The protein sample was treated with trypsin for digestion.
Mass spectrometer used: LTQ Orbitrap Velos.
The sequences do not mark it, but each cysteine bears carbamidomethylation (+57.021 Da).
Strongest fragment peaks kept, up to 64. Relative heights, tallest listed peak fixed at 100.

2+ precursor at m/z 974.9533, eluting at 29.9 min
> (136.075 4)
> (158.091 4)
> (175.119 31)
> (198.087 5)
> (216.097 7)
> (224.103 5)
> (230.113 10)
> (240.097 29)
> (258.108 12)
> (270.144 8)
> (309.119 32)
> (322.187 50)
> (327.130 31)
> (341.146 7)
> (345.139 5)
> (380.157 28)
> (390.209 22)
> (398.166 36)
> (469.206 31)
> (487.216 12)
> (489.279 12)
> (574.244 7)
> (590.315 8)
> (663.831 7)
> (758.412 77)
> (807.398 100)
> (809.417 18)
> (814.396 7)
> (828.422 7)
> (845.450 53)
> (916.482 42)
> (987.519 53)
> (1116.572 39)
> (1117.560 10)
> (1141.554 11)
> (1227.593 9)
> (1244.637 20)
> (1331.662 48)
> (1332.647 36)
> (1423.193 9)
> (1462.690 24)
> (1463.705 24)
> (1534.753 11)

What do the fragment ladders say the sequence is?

The precursor sits at m/z 974.9533 with charge 2+, so the neutral mass is 1947.892 Da.

y series, read from the C-terminus, beginning at water plus a proton (19.018):
y1 175.119: +156.101 = R
y3 390.209: +215.090 = a gap (could be N + T, or Q + S, in either order)
y4 489.279: +99.070 = V
y5 590.315: +101.036 = T
y7 758.412: +168.097 = a gap (could be A + P, in either order)
y8 845.450: +87.038 = S
y9 916.482: +71.032 = A
y10 987.519: +71.037 = A
y11 1116.572: +129.053 = E
y12 1244.637: +128.065 = Q
y13 1331.662: +87.025 = S
y14 1462.690: +131.028 = M
Step from the last y ion to MH+: 486.21 = unidentified residues

Beginning at a proton (1.007), read the b ions from the N-terminus:
b2 258.108: +257.101 = a gap (could be A + W, or C(+57.02) + P, or E + Q, in either order)
b3 345.139: +87.031 = S
b5 487.216: +142.077 = a mass that would fit A + A

Partial sequence: {257.101}S{142.077}MSQEAAS{168.097}TV{215.090}R.

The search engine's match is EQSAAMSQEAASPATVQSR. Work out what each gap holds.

257.101: EQ, 257.101 by calculation
142.077: AA, 142.074 by calculation
168.097: PA, 168.090 by calculation
215.090: QS, 215.091 by calculation
The whole peptide comes to 1947.896 Da, against 1947.892 measured.

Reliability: very high, 99%
Fragment matches:
ion	m/z
y1-NH3	158.09
y1	175.12
int QS-H2O	198.09
int QS	216.10
a2	230.11
b2-H2O	240.10
b2	258.11
int PAT	270.14
b3-H2O	327.13
b3	345.14
y3	390.21
b4-H2O	398.17
b5-H2O	469.21
b5	487.22
y4	489.28
y5	590.32
y7	758.41
y8-NH3	828.42
y8	845.45
y9	916.48
y10	987.52
y11	1116.57
y12-NH3	1227.59
y12	1244.64
y13	1331.66
y14	1462.69
y14 13C	1463.71